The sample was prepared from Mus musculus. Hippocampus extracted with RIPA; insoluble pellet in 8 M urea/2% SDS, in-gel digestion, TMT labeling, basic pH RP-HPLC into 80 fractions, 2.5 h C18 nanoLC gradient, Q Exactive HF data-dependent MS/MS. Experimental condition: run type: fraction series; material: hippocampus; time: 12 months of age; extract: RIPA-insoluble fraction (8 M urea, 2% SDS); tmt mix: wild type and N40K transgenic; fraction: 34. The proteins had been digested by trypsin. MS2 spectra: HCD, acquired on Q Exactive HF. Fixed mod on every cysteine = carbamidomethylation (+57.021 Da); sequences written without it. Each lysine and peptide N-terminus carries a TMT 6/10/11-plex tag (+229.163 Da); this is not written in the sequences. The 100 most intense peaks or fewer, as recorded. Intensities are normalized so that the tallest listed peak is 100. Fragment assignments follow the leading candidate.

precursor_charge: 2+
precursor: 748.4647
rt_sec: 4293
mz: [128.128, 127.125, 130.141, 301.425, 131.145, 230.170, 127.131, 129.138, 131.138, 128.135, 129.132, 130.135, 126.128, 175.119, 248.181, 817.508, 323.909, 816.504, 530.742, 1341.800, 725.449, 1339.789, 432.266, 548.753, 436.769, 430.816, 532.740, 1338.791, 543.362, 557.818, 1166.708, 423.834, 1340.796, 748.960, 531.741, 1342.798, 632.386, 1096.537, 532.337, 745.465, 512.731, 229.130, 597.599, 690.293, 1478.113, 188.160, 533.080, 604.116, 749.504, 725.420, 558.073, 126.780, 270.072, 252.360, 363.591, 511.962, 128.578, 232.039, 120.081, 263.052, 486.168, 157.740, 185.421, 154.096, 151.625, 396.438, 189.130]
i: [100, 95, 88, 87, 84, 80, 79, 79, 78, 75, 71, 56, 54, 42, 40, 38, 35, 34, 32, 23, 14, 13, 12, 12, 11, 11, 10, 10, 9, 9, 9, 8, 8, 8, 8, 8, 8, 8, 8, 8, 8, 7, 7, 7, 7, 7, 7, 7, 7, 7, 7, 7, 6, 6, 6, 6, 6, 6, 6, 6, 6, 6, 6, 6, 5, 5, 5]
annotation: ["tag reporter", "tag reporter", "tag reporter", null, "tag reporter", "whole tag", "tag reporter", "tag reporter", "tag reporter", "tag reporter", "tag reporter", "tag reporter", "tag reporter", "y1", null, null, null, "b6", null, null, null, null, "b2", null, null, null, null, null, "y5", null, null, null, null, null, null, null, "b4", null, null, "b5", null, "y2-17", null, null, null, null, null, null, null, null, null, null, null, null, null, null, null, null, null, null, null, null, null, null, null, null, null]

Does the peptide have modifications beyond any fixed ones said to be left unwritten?
No modification to report.

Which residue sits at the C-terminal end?
Arginine, symbol R.

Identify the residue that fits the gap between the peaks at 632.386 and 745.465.
Peak-to-peak difference 113.079; matches leucine or isoleucine (L/I), residue mass 113.084.

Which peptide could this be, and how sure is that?
TTVTLAHLLAAR 0.99

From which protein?
Protein FAM98B (Fam98b, Q80VD1), residues 264 to 275.

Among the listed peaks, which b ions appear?
b2, b4, b5 and b6.

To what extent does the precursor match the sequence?
Calculated m/z: 748.4615; error: +4.2 ppm.

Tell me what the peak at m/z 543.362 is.
m/z 543.362: y5, the last 5 residues (LLAAR), charge 1+.